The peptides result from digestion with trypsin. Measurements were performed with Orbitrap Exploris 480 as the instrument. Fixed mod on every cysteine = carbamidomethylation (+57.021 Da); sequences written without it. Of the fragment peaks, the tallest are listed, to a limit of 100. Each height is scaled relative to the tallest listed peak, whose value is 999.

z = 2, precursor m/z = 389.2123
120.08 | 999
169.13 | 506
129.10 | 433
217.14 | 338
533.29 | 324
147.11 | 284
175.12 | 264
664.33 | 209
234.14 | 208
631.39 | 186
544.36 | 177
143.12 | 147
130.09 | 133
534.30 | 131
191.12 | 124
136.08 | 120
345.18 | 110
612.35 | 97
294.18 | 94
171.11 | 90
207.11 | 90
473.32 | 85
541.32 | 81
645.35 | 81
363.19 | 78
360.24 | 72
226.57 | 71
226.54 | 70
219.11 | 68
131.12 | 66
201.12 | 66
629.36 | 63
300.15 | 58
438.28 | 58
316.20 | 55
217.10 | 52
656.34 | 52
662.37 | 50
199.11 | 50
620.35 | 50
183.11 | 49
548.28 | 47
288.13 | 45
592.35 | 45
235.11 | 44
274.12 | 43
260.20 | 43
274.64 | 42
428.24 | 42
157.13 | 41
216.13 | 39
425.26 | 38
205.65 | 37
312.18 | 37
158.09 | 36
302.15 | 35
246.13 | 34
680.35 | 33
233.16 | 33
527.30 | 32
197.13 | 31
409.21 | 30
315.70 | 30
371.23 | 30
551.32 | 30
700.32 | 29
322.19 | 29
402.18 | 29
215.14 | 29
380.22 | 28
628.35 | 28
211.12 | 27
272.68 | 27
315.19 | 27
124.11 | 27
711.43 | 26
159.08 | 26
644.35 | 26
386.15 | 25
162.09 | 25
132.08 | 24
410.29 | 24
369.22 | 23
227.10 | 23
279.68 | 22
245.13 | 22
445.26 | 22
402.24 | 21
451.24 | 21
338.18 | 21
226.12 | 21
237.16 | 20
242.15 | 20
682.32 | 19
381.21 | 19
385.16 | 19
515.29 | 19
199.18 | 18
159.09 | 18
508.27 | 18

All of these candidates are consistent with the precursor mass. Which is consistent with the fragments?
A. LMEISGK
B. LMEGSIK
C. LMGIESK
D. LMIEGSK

C: LMGIESK. The matched b and y ions number 4 for A, 5 for B, 7 for C and 5 for D.

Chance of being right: 99%
Explained peaks:
129.10: y1-H2O
130.09: y1-NH3
147.11: y1
216.13: y2-H2O
217.14: a2
234.14: y2
245.13: b2
300.15: GIE internal
302.15: b3
345.18: y3-H2O
363.19: y3
533.29: y5
664.33: y6